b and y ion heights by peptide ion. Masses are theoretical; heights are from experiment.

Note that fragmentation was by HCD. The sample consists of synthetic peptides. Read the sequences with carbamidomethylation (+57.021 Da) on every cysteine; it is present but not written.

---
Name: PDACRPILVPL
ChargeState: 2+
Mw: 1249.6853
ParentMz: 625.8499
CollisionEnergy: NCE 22
ions:
  132.10: 1  # y1+
  213.09: 1  # b2+
  229.15: 100  # y2+
  284.12: 1  # b3+
  328.22: 5  # y3+
  405.70: 1  # b7++
  441.31: 1  # y4+
  444.15: 1  # b4+
  462.24: 10  # b8++
  511.78: 30  # b9++
  560.30: 7  # b10++
  600.26: 1  # b5+
  651.44: 1  # y6+
  807.55: 1  # y7+
  810.39: 2  # b7+
  923.48: 7  # b8+
  1022.55: 72  # b9+
  1038.61: 1  # y9+
  1153.64: 1  # y10+

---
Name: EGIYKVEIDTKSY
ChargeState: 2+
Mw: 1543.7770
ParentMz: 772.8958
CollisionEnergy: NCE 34
ions:
  182.08: 43  # y1+
  187.07: 77  # b2+
  269.11: 45  # y2+
  300.16: 100  # b3+
  397.21: 41  # y3+
  463.22: 18  # b4+
  498.26: 28  # y4+
  524.27: 2  # b9++
  541.79: 6  # y9++
  591.31: 13  # b5+
  613.28: 13  # y5+
  623.32: 5  # y10++
  638.84: 2  # b11++
  682.36: 10  # b12++
  690.38: 42  # b6+
  708.37: 3  # y12++
  726.37: 8  # y6+
  819.42: 26  # b7+
  855.41: 9  # y7+
  932.51: 10  # b8+
  954.48: 11  # y8+
  1047.54: 14  # b9+
  1082.57: 11  # y9+
  1148.58: 7  # b10+
  1245.64: 7  # y10+
  1276.68: 1  # b11+

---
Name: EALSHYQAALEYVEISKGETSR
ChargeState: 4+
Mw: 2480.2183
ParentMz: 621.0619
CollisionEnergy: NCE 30
ions:
  175.12: 5  # y1+
  201.09: 9  # b2+
  262.15: 2  # y2+
  314.17: 5  # b3+
  339.18: 3  # y6++
  363.20: 7  # y3+
  369.20: 2  # y10+++
  382.70: 12  # y7++
  401.20: 1  # b4+
  415.20: 2  # b7++
  423.55: 2  # y11+++
  439.24: 18  # y8++
  450.71: 5  # b8++
  486.23: 2  # b9++
  492.24: 6  # y4+
  503.76: 44  # y9++
  504.26: 23  # y13+++
  538.26: 2  # b5+
  542.77: 1  # b10++
  549.26: 32  # y5+
  553.30: 49  # y10++
  607.30: 2  # b11++
  634.83: 100  # y11++
  677.36: 14  # y6+
  694.35: 7  # y18+++
  699.35: 95  # y12++
  723.36: 13  # y19+++
  755.89: 55  # y13++
  761.05: 14  # y20+++
  764.39: 39  # y7+
  784.73: 5  # y21+++
  791.41: 19  # y14++
  826.93: 11  # y15++
  829.38: 3  # b7+
  877.47: 17  # y8+
  890.96: 2  # y16++
  900.42: 5  # b8+
  971.46: 8  # b9+
  972.49: 7  # y17++
  1006.52: 22  # y9+
  1084.53: 2  # y19++
  1084.54: 2  # b10+
  1105.58: 8  # y10+
  1213.58: 1  # b11+
  1268.65: 3  # y11+

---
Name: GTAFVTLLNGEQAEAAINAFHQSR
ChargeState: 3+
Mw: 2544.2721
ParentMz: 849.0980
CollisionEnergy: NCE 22
ions:
  159.08: 1  # b2+
  175.12: 1  # y1+
  230.11: 4  # b3+
  377.18: 19  # b4+
  390.21: 1  # y3+
  476.25: 27  # b5+
  486.75: 1  # y8++
  527.27: 2  # y4+
  557.79: 1  # y10++
  577.30: 11  # b6+
  622.31: 1  # y11++
  657.83: 1  # y12++
  690.38: 18  # b7+
  721.86: 3  # y13++
  745.37: 2  # y6+
  786.38: 3  # y14++
  803.47: 14  # b8+
  814.89: 36  # y15++
  859.42: 3  # y7+
  871.91: 91  # y16++
  917.51: 5  # b9+
  928.46: 92  # y17++
  974.53: 2  # b10+
  985.00: 38  # y18++
  1035.52: 100  # y19++
  1043.54: 2  # y9+
  1085.06: 32  # y20++
  1114.58: 2  # y10+
  1158.59: 5  # y21++
  1194.11: 2  # y22++
  1231.63: 2  # b12+